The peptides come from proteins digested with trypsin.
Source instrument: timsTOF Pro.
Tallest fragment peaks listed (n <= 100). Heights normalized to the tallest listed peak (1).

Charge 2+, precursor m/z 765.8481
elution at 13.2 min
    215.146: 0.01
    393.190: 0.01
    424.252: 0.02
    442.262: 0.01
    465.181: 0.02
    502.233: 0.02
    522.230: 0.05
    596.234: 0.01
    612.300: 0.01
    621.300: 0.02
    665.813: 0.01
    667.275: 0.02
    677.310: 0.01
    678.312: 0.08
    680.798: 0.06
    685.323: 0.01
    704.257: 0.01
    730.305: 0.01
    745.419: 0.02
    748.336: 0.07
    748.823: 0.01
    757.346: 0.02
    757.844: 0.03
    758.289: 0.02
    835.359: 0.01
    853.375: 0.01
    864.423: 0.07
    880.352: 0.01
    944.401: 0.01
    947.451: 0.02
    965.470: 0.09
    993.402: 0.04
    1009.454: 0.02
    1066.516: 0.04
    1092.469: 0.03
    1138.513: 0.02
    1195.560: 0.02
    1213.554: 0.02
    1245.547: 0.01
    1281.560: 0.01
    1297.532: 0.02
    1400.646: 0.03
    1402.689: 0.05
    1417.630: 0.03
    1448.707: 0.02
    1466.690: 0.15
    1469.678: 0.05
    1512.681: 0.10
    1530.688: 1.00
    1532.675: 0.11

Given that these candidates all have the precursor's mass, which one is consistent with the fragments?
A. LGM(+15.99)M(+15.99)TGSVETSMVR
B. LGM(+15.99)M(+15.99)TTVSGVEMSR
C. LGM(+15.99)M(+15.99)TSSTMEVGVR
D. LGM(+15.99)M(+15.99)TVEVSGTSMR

B fits best. Count the b and y ions that match: 6 for A, 14 for B, 6 for C and 8 for D.

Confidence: very high, 99%
Peak labels: 1530.688 -> precursor | 965.470 -> y9 | 678.312 -> y6 | 864.423 -> y8 | 748.336 -> b7-H2O | 680.798 -> y12++ | 522.230 -> y4 | 1066.516 -> y10 | 1009.454 -> b10 | 667.275 -> b6 | 1213.554 -> y11 | 502.233 -> b5-CH4SO | 621.300 -> y5 | 465.181 -> b4 | 947.451 -> y9-H2O | 1138.513 -> b11 | 757.346 -> precursor-NH3++ | 835.359 -> b8-H2O | 393.190 -> y3 | 853.375 -> b8